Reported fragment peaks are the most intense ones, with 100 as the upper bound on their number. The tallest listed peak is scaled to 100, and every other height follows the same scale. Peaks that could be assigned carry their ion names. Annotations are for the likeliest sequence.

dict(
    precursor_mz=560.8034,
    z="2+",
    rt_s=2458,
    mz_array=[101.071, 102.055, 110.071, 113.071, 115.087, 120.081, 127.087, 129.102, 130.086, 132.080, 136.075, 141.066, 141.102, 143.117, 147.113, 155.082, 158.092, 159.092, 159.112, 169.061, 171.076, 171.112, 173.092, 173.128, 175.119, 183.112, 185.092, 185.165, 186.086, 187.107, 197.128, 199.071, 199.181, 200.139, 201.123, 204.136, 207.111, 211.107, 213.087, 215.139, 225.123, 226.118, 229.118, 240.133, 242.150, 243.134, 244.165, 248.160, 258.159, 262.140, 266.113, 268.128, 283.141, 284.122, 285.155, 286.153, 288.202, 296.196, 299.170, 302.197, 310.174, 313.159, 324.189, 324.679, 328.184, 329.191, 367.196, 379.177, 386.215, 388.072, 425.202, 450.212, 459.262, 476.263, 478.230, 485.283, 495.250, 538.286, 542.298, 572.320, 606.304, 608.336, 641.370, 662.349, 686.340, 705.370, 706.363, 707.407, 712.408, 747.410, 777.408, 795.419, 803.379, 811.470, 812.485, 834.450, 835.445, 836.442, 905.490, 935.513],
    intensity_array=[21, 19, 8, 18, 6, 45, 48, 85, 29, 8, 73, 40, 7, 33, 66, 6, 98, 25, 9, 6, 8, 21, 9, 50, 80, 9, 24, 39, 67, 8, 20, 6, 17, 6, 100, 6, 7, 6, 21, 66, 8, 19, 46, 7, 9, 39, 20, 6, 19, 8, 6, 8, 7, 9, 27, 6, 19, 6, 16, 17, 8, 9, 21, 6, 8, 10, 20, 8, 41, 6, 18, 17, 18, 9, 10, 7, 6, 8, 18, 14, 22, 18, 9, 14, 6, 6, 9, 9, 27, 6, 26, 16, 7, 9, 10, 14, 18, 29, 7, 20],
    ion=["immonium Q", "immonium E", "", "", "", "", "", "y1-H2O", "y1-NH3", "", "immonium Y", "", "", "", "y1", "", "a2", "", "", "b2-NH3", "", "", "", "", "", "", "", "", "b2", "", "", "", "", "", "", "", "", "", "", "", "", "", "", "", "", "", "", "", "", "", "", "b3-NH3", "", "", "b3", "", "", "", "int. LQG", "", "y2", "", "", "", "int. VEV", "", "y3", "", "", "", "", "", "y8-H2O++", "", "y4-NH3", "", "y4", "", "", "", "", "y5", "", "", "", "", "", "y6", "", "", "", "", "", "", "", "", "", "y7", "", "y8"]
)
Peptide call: NAVEVLQGYK, 99%
Modifications: none | Elemental formula: C50H81N13O16 | Monoisotopic mass: 1119.5924 Da | Matched intensity: 32% | Cleavages seen: 8 of 9 | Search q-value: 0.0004 | Protein: RRM domain-containing protein (PTTT1_LOCUS53452, A0A8J9TZX2) | Neutral mass: 1119.592 Da | Order not fixed by the main ion series: N1-A2

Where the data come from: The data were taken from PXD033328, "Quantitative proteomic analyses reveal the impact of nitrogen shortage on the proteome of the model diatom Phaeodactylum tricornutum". organism=Phaeodactylum tricornutum. Cleavage enzyme: trypsin. Precursors were fragmented using HCD; instrument: Q Exactive HF.